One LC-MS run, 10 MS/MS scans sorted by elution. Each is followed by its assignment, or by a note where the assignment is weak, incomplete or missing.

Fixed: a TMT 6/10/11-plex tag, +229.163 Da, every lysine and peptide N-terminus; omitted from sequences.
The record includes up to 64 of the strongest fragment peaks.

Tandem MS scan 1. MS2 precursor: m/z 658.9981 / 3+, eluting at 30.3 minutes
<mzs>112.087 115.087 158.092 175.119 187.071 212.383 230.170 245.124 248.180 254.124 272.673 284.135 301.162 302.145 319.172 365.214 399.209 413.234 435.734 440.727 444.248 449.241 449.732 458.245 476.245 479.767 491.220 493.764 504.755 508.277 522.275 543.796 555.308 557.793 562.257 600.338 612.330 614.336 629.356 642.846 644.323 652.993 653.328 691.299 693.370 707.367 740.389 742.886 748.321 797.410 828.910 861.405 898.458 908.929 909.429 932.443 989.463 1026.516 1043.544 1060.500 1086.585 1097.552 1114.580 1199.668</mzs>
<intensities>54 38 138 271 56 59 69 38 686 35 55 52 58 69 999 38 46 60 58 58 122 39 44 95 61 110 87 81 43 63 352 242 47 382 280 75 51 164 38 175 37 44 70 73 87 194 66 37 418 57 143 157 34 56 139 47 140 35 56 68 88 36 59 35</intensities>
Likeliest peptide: GREGQGTAGALGEAGDGSR (prob. 99%)
Fragment annotation:
immonium R-NH3 112.09
y1-NH3 158.09
y1 175.12
EG internal 187.07
intact tag 230.17
y2-NH3 245.12
y3-H2O 301.16
y3-NH3 302.15
y3 319.17
b6-NH3++ 399.21
b7-H2O++ 449.24
b7-NH3++ 449.73
b7++ 458.25
y5 491.22
b8++ 493.76
b9++ 522.28
b3-NH3 555.31
b10++ 557.79
y6 562.26
b4-NH3 612.33
b11++ 614.34
b4 629.36
b12++ 642.85
precursor-H2O+++ 652.99
precursor-NH3+++ 653.33
y7 691.30
b13++ 707.37
b5-NH3 740.39
b14++ 742.89
y8 748.32
b6-NH3 797.41
b16++ 828.91
y9 861.41
b7-NH3 898.46
y10 932.44
y11 989.46
b9-NH3 1026.52
b9 1043.54
y12 1060.50
a10 1086.59
b10-NH3 1097.55
b10 1114.58

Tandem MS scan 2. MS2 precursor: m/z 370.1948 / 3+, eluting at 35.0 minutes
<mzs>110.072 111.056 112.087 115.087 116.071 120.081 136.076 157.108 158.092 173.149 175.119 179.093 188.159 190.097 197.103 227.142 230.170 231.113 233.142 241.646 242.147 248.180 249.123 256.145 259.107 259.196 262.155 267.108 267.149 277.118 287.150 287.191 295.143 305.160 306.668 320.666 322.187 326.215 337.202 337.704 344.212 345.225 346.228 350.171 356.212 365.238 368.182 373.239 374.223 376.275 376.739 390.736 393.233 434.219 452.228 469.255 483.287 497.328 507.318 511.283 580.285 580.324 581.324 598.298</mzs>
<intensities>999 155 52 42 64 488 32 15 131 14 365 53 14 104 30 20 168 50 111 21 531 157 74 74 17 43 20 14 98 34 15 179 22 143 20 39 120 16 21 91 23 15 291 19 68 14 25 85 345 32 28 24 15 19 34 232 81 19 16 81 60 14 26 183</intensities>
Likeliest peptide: GSHEFFR (prob. 99%)
Fragment annotation:
immonium H 110.07
immonium R-NH3 112.09
immonium F 120.08
y1-H2O 157.11
y1-NH3 158.09
y1 175.12
intact tag 230.17
EF-CO internal 249.12
b3++ 256.15
EF-H2O internal 259.11
a1 259.20
HE internal 267.11
FF-CO internal 267.15
EF internal 277.12
b1 287.19
FF internal 295.14
y2-NH3 305.16
b4++ 320.67
y2 322.19
a2 346.23
b2-H2O 356.21
y5++ 368.18
b2 374.22
y3-NH3 452.23
y3 469.26
a3 483.29
b3 511.28
y4-H2O 580.29
y4 598.30

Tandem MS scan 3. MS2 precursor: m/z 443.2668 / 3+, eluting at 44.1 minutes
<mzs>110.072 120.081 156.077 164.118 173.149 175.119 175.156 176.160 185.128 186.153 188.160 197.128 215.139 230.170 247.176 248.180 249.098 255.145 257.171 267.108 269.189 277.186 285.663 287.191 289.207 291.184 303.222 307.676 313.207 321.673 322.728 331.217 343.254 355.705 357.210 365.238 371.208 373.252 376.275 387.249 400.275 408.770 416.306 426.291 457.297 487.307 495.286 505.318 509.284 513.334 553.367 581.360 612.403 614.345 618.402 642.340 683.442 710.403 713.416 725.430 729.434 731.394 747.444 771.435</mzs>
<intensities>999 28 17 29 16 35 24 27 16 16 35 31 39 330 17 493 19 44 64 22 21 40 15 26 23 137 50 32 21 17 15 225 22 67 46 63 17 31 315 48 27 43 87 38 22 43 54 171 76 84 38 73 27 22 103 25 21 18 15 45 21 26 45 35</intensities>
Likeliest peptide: TIHELEK (prob. 80%)
Fragment annotation:
immonium H 110.07
intact tag 230.17
HE-H2O internal 249.10
HE internal 267.11
b3++ 291.18
a1 303.22
b1 331.22
b4++ 355.71
y1 376.28
a2 416.31
b2-H2O 426.29
y2-H2O 487.31
y2 505.32
a3 553.37
b3 581.36
y3 618.40
b4 710.40
y4-H2O 729.43
y4 747.44

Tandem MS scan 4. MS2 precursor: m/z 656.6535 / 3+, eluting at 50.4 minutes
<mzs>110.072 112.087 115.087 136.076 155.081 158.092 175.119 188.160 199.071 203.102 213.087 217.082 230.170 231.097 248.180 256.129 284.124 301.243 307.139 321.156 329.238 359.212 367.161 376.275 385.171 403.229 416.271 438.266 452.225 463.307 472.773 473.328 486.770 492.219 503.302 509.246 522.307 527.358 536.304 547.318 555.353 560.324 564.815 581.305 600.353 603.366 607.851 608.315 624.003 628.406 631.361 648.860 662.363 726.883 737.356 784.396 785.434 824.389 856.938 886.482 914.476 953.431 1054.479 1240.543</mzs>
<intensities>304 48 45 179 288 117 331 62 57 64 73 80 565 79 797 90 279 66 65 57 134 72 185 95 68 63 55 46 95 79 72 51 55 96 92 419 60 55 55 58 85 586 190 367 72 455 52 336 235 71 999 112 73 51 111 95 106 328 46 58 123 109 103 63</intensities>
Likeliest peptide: VSSGAPGETESEVGGGYR (prob. 99%)
Fragment annotation:
immonium R-NH3 112.09
immonium Y 136.08
PG internal 155.08
y1-NH3 158.09
y1 175.12
ES-H2O internal 199.07
ET-CO internal 203.10
ET-H2O internal 213.09
ES internal 217.08
intact tag 230.17
ET internal 231.10
PGE internal 284.12
a1 301.24
y2-NH3 321.16
b1 329.24
PGET internal 385.17
b2 416.27
y4 452.23
y5-NH3 492.22
b3 503.30
y5 509.25
b4 560.32
a5 603.37
y6 608.32
b5 631.36
y7 737.36
b7 785.43
y8 824.39
a8 886.48
b8 914.48
y9 953.43
y10 1054.48
y12 1240.54

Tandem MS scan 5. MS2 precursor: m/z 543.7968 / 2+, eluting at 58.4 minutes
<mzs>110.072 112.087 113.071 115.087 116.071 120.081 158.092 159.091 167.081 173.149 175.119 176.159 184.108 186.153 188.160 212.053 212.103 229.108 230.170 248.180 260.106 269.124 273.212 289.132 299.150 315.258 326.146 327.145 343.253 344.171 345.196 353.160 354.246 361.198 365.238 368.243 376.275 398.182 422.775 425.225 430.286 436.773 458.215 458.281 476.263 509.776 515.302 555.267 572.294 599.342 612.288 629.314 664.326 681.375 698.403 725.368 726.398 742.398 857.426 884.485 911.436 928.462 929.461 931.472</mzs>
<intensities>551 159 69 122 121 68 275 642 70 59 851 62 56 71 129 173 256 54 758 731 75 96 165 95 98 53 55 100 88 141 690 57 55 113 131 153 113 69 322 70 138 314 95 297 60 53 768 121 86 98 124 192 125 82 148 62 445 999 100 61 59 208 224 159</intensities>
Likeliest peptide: DLGPNWR (prob. 99%)
Fragment annotation:
immonium R-NH3 112.09
y1-NH3 158.09
immonium W 159.09
y1 175.12
PN-CO internal 184.11
PN internal 212.10
intact tag 230.17
GPN internal 269.12
y2-NH3 344.17
b1 345.20
y2 361.20
PNW internal 398.18
a2 430.29
y3-NH3 458.22
b2 458.28
b3 515.30
y4-NH3 555.27
y4 572.29
y5-NH3 612.29
y5 629.31
a5 698.40
y6-NH3 725.37
b5 726.40
y6 742.40

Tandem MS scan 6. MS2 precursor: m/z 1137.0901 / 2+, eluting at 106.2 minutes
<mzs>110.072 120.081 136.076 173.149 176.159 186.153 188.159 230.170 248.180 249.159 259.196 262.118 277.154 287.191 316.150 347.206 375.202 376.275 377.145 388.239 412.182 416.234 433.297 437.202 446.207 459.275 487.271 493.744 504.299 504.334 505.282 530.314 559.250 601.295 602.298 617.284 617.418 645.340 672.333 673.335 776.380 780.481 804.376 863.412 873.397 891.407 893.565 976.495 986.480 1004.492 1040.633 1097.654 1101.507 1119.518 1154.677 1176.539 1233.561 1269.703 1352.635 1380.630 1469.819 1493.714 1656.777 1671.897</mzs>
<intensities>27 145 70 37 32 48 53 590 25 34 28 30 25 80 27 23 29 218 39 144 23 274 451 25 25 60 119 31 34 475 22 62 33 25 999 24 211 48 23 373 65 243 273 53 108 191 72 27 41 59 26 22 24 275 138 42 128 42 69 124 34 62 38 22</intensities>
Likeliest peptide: GEADAMSLDGGFIYIAGK (prob. 99%)
Fragment annotation:
immonium F 120.08
immonium Y 136.08
intact tag 230.17
IY-CO internal 249.16
a1 259.20
GGF internal 262.12
IY internal 277.15
b1 287.19
SLD internal 316.15
GGFI internal 375.20
y1 376.28
DGGF internal 377.15
a2 388.24
b2 416.23
y2 433.30
a3 459.28
b3 487.27
y3 504.33
b4 602.30
y4 617.42
a5 645.34
b5 673.34
a6 776.38
y5 780.48
b6 804.38
a7 863.41
b7-H2O 873.40
b7 891.41
y6 893.57
a8 976.50
b8-H2O 986.48
b8 1004.49
y7 1040.63
y8 1097.65
b9-H2O 1101.51
b9 1119.52
y9 1154.68
b10 1176.54
b11 1233.56
y10 1269.70
a12 1352.64
b12 1380.63
y12 1469.82
b13 1493.71
b14 1656.78
y14 1671.90

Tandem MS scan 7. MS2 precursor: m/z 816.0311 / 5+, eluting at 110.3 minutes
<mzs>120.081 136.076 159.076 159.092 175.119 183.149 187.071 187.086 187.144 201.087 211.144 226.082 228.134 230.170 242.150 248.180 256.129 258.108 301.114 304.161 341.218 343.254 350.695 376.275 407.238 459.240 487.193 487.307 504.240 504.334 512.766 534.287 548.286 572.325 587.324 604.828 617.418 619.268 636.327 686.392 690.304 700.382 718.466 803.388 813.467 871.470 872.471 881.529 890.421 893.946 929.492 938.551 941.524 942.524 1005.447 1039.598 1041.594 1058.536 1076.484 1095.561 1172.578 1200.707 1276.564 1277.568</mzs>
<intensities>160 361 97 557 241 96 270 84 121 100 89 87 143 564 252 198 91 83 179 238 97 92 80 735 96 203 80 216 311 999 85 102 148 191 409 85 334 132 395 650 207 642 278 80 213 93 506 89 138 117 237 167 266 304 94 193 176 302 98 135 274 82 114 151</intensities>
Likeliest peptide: IEDVWGENVALSWTPPKDDGNAAITGYTIQK (prob. 90%)
Fragment annotation:
immonium Y 136.08
TG internal 159.08
immonium W 159.09
GE internal 187.07
intact tag 230.17
IQ internal 242.15
GEN internal 301.11
b1 343.25
y1 376.28
WGEN internal 487.19
y2-NH3 487.31
y2 504.33
b3 587.32
y3 617.42
b4 686.39
y4 718.47
b5 872.47
y5 881.53
b6 929.49
y6 938.55
y7 1039.60
b7 1058.54
b8 1172.58
Apparently also in the isolation window: NDLQLQVQAEADSLADAEER, 3+, precursor 815.40. Ions: y1 175.12, y2 304.16, b2 459.24, y4 504.24, b3 572.33, y5 619.27, y6 690.30, b4 700.38, y7 803.39, b5 813.47, y8 890.42, b6 941.52, y9 1005.45, y10 1076.48, y12 1276.56

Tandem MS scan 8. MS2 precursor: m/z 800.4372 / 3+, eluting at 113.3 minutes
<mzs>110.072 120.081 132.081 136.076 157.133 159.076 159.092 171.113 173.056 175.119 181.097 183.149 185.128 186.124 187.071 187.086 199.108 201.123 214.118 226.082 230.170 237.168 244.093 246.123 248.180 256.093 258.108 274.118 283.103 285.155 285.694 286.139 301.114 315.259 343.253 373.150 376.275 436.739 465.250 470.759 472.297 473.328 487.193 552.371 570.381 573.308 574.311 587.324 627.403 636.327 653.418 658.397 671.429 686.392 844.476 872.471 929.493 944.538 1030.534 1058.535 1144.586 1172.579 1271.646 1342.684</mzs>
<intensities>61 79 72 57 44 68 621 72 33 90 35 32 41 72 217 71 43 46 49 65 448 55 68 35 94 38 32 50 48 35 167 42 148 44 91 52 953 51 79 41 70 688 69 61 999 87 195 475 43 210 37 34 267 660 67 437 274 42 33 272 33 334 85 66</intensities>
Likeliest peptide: IEDVWGENVALSWTPPK (prob. 99%)
Fragment annotation:
AL-CO internal 157.13
GE-CO internal 159.08
immonium W 159.09
VA internal 171.11
TP-H2O internal 181.10
AL internal 185.13
NV-CO internal 186.12
GE internal 187.07
TP internal 199.11
LS internal 201.12
NV internal 214.12
EN-H2O internal 226.08
intact tag 230.17
y2++ 237.17
EN internal 244.09
SW-CO internal 246.12
SW internal 274.12
GEN-H2O internal 283.10
NVA internal 285.16
y3++ 285.69
GEN internal 301.11
a1 315.26
b1 343.25
WGE internal 373.15
y1 376.28
b2 472.30
y2 473.33
WGEN internal 487.19
y3-H2O 552.37
y3 570.38
b3 587.32
y4-H2O 653.42
a4 658.40
y4 671.43
b4 686.39
a5 844.48
b5 872.47
b6 929.49
y6 944.54
a7 1030.53
b7 1058.54
a8 1144.59
b8 1172.58
b9 1271.65
b10 1342.68

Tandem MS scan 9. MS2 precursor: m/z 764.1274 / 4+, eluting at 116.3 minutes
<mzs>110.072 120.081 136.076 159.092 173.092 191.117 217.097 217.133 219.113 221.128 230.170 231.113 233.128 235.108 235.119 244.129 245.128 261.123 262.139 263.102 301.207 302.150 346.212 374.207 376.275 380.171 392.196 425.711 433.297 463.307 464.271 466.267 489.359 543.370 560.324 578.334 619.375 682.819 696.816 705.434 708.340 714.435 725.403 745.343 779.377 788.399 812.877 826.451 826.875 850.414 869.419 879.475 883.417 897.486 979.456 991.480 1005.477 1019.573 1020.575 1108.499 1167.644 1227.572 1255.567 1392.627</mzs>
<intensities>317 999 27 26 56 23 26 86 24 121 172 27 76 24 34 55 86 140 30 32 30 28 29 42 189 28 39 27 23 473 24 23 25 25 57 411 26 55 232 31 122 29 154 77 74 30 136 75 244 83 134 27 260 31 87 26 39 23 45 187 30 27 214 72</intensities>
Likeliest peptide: AYEDAAEEFHPYIPFFATFDSK (prob. 99%)
Fragment annotation:
immonium H 110.07
immonium F 120.08
immonium Y 136.08
AT internal 173.09
FA-CO internal 191.12
PF-CO internal 217.13
FA internal 219.11
intact tag 230.17
PY-CO internal 233.13
FD-CO internal 235.11
HP internal 235.12
PF internal 245.13
PY internal 261.12
FD internal 263.10
b1 301.21
PYI internal 374.21
y1 376.28
PFF internal 392.20
y2 463.31
b2 464.27
y3-H2O 560.32
y3 578.33
b10++ 696.82
b4 708.34
y4 725.40
b11++ 745.34
b5 779.38
y5 826.45
b12++ 826.88
b6 850.41
y6-H2O 879.48
b13++ 883.42
y6 897.49
b7 979.46
b15++ 1005.48
b8 1108.50
a9 1227.57
b9 1255.57
b10 1392.63

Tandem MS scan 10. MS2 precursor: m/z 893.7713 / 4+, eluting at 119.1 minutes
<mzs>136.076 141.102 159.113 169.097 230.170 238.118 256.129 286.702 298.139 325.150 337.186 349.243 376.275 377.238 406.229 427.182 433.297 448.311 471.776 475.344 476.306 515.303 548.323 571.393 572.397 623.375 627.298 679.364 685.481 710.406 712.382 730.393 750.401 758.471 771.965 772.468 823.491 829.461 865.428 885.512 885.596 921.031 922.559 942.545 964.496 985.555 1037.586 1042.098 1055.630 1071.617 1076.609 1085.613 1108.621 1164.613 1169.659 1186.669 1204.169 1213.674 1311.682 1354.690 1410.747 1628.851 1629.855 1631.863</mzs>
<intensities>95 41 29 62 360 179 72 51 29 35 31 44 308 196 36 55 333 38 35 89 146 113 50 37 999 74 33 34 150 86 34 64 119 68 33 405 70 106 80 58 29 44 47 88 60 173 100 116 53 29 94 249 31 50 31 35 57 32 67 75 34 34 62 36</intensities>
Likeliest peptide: AVDQSVLLMKPEAELSPASVYSLLPVK (prob. 99%)
Fragment annotation:
immonium Y 136.08
PA-CO internal 141.10
PA internal 169.10
intact tag 230.17
SPA-H2O internal 238.12
SPA internal 256.13
y3++ 286.70
PEA internal 298.14
y1 376.28
PEAE internal 427.18
y2 475.34
b3 515.30
y3 572.40
PEAELS internal 627.30
y4 685.48
b5-H2O 712.38
b5 730.39
b10++ 772.47
b6 829.46
b12++ 885.51
y6 885.60
b13++ 921.03
b7 942.55
b14++ 985.56
b15++ 1042.10
b8 1055.63
b16-H2O++ 1076.61
b16++ 1085.61
b18++ 1169.66
b9 1186.67
b19-H2O++ 1204.17

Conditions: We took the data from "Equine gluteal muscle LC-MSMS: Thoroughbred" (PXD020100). Origin (species): Equus caballus. Conditions of this sample: strain: Thoroughbred; material: gluteus medius muscle; mixed groups: 5 RER-susceptible and 5 control horses in one TMT11 multiplex. The protease here was trypsin. Acquisition was done on Q Exactive HF.